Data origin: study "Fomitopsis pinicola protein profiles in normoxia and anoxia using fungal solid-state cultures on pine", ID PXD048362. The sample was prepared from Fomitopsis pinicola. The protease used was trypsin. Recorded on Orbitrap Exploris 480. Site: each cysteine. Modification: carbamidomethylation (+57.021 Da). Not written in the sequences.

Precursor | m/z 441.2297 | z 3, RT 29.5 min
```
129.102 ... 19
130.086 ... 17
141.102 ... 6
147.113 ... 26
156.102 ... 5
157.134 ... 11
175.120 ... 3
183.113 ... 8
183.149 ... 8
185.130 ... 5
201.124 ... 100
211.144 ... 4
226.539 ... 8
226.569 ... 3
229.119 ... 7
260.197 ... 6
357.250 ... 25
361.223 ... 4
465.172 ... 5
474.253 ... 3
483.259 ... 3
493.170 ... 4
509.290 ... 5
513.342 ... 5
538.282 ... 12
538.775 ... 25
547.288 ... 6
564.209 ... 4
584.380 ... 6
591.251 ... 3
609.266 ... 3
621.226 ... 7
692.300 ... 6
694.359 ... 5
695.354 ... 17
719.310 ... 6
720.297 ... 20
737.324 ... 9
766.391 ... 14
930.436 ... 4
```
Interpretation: DLQEDHAGVPLK
Confidence: near certain
Modified residues: none | Formula: C57H92N16O20 | Error: -0.1 ppm | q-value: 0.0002
Marked peaks: 129.10 (y1-H2O) | 130.09 (y1-NH3) | 147.11 (y1) | 183.15 (int. PL-CO) | 201.12 (a2) | 211.14 (int. PL) | 229.12 (b2) | 260.20 (y2) | 357.25 (y3) | 361.22 (y7 2+) | 474.25 (y9-H2O 2+) | 483.26 (y9 2+) | 513.34 (y5) | 538.28 (y10-H2O 2+) | 538.78 (y10-NH3 2+) | 547.29 (y10 2+) | 584.38 (y6) | 720.30 (b6-H2O)